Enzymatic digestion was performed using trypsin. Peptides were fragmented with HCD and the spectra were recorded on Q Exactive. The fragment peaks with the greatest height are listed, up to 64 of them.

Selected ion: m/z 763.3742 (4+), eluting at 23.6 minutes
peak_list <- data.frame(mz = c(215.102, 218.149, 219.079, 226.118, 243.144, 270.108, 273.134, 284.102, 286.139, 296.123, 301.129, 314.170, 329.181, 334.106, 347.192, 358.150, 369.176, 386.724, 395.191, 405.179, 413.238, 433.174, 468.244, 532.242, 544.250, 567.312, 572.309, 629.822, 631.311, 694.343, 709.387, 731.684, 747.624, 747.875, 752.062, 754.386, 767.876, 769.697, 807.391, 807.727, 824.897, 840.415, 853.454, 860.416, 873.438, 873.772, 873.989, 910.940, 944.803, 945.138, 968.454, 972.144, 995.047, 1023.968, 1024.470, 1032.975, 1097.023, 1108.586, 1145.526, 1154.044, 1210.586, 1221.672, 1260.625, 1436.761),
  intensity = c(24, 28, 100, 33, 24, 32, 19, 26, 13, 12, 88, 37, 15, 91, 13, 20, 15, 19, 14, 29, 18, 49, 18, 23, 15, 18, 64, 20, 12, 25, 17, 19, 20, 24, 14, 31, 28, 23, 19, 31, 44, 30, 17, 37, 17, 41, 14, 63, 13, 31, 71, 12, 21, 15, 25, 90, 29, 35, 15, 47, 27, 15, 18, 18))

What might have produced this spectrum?
M(ox)ADVVVINKEDTANFEDIEEVRENVR
P(correct): 99%

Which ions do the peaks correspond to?
m/z 215.102: DV internal
m/z 219.079: b2
m/z 243.144: NK internal
m/z 270.108: b3-CH4SO
m/z 286.139: ADV internal
m/z 314.170: DVV internal
m/z 334.106: b3
m/z 369.176: b4-CH4SO
m/z 386.724: y6++
m/z 405.179: a4
m/z 413.238: DVVV internal
m/z 433.174: b4
m/z 468.244: b5-CH4SO
m/z 532.242: b5
m/z 567.312: b6-CH4SO
m/z 572.309: y9++
m/z 629.822: y10++
m/z 631.311: b6
m/z 694.343: y11++
m/z 731.684: y18+++
m/z 767.876: y12++
m/z 769.697: y19+++
m/z 807.391: y20+++
m/z 807.727: y20+++ isotope
m/z 824.897: y13++
m/z 840.415: y21+++
m/z 860.416: y14++
m/z 873.438: y22+++
m/z 873.772: y22+++ isotope
m/z 910.940: y15++
m/z 944.803: y24+++
m/z 945.138: y24+++ isotope
m/z 968.454: y16++
m/z 1023.968: y17-H2O++
m/z 1024.470: y17-NH3++
m/z 1032.975: y17++
m/z 1097.023: y18++
m/z 1145.526: y19-NH3++
m/z 1154.044: y19++
m/z 1210.586: y20++
Further peaks fit a co-eluting peptide: YHGVSPIVSQLYEDKLIEAK (3+, m/z 763.74): y2 218.149, b2 301.129, y3 347.192, b3 358.150, b5 544.250, b7 754.386, b8 853.454, y9 1108.586, y10 1221.672, y12 1436.761